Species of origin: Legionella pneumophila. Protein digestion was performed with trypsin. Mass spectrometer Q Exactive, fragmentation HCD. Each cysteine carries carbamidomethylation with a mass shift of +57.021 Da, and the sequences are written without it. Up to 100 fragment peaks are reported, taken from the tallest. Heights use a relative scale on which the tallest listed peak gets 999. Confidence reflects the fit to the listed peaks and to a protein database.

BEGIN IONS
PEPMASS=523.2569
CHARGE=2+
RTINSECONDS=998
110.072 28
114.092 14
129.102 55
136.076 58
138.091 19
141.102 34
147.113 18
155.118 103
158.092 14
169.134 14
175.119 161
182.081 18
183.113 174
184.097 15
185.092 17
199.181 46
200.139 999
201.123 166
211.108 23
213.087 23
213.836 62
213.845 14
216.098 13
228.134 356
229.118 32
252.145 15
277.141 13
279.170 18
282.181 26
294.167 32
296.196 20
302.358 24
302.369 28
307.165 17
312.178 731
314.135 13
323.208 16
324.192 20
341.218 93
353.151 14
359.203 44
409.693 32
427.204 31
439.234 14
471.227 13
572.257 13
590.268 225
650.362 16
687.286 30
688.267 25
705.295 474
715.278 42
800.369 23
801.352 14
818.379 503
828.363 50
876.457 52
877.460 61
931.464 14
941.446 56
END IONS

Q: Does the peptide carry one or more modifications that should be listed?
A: No, nothing to report.

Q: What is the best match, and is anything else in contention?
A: NLIDYDHR 99%

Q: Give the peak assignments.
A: 110.07: imm(H), 136.08: imm(Y), 158.09: y1-NH3, 175.12: y1, 200.14: a2, 201.12: int. ID-CO, 211.11: b2-NH3, 228.13: b2, 229.12: int. ID, 294.17: y2-H2O, 312.18: y2, 323.21: b3-H2O, 324.19: b3-NH3, 341.22: b3, 353.15: y5 2+, 409.69: y6 2+, 427.20: y3, 572.26: y4-H2O, 590.27: y4, 687.29: y5-H2O, 688.27: y5-NH3, 705.30: y5, 800.37: y6-H2O, 801.35: y6-NH3, 818.38: y6, 931.46: y7

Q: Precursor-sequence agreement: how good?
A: Computed m/z 523.2567, giving +0.4 ppm error.

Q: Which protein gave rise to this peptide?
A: Penicillin-binding protein 1A (JBJ86_05290, A0AAN5T091), residues 310 to 317.

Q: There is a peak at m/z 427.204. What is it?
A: The ion y3 gives the peak at m/z 427.204; it corresponds to the last 3 residues (DHR), charge 1+.

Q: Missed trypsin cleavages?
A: No missed sites.